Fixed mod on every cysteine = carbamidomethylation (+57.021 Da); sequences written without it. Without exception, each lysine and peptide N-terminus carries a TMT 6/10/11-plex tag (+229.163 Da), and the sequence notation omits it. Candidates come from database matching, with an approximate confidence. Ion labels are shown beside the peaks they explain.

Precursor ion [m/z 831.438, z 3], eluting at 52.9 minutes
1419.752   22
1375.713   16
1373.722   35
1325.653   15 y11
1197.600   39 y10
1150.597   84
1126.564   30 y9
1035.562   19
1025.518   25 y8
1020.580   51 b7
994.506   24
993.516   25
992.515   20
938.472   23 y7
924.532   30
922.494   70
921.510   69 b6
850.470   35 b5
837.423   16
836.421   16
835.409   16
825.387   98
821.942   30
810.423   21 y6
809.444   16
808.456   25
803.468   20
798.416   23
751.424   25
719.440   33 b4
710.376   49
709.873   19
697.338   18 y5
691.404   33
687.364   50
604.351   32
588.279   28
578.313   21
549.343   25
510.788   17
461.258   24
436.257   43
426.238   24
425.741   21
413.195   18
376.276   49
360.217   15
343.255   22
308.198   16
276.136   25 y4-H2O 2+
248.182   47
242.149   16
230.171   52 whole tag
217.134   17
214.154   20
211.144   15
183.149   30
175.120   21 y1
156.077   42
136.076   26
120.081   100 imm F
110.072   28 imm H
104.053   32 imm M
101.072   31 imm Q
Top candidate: TQFLMAVFQATSQIQQHER (prob. 0.99)
Elemental formula: C107[13C]4H175N30[15N]O32S | Theoretical neutral mass: 2491.2845 Da | Bonds covered: 12 of 18 | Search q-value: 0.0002 | Neutral mass: 2491.292 Da | Residues the ladder does not order: T1-L4, Q15-E18

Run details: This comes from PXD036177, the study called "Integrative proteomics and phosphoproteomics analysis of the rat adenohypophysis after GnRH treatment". Taxon: Rattus norvegicus. Recorded for this sample: material: adenohypophysis; multiplexed conditions: negative control and GnRH (gonadorelin) treated. The peptides come from proteins digested with trypsin. Instrument and fragmentation method: Q Exactive HF, HCD.